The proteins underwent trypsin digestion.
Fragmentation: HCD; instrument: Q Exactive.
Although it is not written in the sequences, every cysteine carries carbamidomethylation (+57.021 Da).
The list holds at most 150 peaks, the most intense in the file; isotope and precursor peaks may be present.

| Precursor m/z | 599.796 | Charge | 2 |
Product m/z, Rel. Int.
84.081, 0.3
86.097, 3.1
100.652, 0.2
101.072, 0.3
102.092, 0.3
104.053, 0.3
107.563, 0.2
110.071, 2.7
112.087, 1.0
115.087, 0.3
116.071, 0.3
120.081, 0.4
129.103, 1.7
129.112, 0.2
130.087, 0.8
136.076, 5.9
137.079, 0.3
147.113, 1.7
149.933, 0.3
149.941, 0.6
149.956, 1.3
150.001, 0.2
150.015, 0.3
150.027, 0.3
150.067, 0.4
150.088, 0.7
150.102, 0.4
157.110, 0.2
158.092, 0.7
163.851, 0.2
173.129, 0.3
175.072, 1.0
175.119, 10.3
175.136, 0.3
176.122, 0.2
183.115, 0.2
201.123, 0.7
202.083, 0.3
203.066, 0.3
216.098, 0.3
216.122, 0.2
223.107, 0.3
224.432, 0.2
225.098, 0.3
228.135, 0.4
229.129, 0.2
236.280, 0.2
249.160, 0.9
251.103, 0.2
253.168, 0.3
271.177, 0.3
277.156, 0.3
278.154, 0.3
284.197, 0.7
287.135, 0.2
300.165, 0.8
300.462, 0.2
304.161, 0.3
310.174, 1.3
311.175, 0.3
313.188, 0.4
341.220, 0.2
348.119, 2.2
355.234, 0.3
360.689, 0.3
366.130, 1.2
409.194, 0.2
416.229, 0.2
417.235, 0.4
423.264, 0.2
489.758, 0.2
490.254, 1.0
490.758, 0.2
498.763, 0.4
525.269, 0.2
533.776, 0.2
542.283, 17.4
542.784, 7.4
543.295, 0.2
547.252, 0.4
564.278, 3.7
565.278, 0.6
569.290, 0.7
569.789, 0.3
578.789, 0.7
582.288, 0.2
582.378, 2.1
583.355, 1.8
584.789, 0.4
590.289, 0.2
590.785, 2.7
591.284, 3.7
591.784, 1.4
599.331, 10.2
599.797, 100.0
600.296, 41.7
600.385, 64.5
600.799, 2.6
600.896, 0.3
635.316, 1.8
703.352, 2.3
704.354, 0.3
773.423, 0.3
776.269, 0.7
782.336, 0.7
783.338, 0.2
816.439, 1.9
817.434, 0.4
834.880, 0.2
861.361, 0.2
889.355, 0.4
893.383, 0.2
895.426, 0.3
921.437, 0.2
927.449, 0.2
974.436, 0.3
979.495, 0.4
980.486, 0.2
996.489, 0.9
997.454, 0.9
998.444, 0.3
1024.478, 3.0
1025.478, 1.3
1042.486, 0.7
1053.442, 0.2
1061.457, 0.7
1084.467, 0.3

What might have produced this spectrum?
DSYLRPYER, near certain

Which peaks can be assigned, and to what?
parent^2+ = 599.797 | parent^2+ isotope = 600.296 | y8^2+ = 542.283 | y1 = 175.119 | y8^2+ isotope = 542.784 | imm Y = 136.076 | parent-NH3^2+ = 591.284 | y4 = 564.278 | imm L/I = 86.097 | b8 = 1024.478 | parent-H2O^2+ = 590.785 | parent^2+ 2nd isotope = 600.799 | y5-NH3 = 703.352 | b3-H2O = 348.119 | y6-NH3 = 816.439 | b5 = 635.316 | parent-NH3^2+ isotope = 591.784 | b8 isotope = 1025.478 | b3 = 366.130 | a2 = 175.072 | y7-NH3^2+ = 490.254 | imm R-NH3 = 112.087 | int. YL-CO = 249.160 | y1-NH3 = 158.092 | y4 isotope = 565.278 | y6^2+ = 417.235 | y7-NH3 = 979.495 | y4-NH3 = 547.252 | y7^2+ = 498.763 | int. SY-CO = 223.107 | imm Y isotope = 137.079 | b2 = 203.066 | int. YL = 277.156 | y5^2+ = 360.689 | y2 = 304.161 | b7 = 895.426 | y5-NH3 isotope = 704.354 | y1-H2O = 157.110 | imm R = 129.112 | y2-NH3 = 287.135 | int. SY = 251.103 | y7-NH3^2+ isotope = 490.758 | y8-NH3^2+ = 533.776 | y7-H2O^2+ = 489.758 | y1 isotope = 176.122